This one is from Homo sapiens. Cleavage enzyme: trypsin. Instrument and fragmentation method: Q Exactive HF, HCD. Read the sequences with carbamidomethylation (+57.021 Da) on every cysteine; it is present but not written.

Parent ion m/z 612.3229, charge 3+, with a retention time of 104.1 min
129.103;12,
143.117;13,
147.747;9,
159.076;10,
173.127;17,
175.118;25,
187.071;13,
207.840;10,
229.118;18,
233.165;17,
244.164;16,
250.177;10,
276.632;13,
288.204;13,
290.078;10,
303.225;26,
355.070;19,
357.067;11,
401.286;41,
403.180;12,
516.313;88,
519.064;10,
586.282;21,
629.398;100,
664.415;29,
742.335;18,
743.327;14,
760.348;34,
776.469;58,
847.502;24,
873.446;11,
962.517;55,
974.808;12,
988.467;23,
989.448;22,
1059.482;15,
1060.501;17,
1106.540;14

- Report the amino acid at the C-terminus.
  Arginine (R).

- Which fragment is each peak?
  y1 +R 175.118, y2 +I 288.204, y3 +L 401.286, y4 +D 516.313, y5 +L 629.398, y6 +F 776.469, y7 +A 847.502, y8 +D 962.517, b5 586.282, b7 +SS 760.348, b8 +L 873.446, b9 +D 988.467, b10 +A 1059.482, b7-H2O 742.335, b7-NH3 743.327, int DA-CO 159.076, int DA 187.071, int EV 229.118, int EVSS 403.180

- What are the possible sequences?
  KNDEVSSLDAFLDLIR
Match probability: 0.99
Other candidates: -